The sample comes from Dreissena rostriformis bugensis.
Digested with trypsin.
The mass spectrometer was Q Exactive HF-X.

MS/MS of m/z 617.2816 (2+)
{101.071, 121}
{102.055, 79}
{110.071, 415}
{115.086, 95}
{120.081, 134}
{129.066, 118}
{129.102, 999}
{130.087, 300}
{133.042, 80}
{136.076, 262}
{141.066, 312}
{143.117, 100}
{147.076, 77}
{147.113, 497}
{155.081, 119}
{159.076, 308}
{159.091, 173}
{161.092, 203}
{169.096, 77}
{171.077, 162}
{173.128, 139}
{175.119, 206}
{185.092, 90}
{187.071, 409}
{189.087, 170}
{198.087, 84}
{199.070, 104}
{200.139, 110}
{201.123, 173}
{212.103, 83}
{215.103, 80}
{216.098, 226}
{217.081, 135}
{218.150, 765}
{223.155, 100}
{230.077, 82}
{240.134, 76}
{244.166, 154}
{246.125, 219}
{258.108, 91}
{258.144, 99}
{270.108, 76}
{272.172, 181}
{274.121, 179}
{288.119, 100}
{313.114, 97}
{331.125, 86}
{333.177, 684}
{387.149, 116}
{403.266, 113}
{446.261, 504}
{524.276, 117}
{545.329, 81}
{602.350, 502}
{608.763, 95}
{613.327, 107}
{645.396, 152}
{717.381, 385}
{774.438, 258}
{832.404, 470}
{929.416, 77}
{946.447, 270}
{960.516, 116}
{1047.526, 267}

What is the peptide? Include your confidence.
  ADTNDDGVIDAK: 0.99

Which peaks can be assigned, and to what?
147.113 (y(1)) | 218.150 (y(2)) | 333.177 (y(3)) | 446.261 (y(4)) | 545.329 (y(5)) | 602.350 (y(6)) | 717.381 (y(7)) | 832.404 (y(8)) | 946.447 (y(9)) | 187.071 (b(2)) | 288.119 (b(3)) | 129.102 (y(1)-H2O) | 130.087 (y(1)-NH3) | 200.139 (y(2)-H2O) | 201.123 (y(2)-NH3) | 929.416 (y(9)-NH3) | 270.108 (b(3)-H2O) | 159.076 (a(2)) | 189.087 (int DT-CO) | 198.087 (int TN-H2O) | 199.070 (int DT-H2O) | 216.098 (int TN) | 217.081 (int DT) | 230.077 (int ND) | 313.114 (int DTN-H2O) | 331.125 (int DTN) | 387.149 (int DDGV)

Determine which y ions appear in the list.
y1, y2, y3, y4, y5, y6, y7, y8 and y9.

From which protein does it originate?
EF-hand domain-containing protein (DPMN_150469, A0A9D4FJD7, Dreissena polymorpha), residues 86 to 97.

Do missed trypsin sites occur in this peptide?
None present.

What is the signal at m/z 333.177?
Identity of m/z 333.177: y(3) - the last 3 residues (DAK), charge 1+.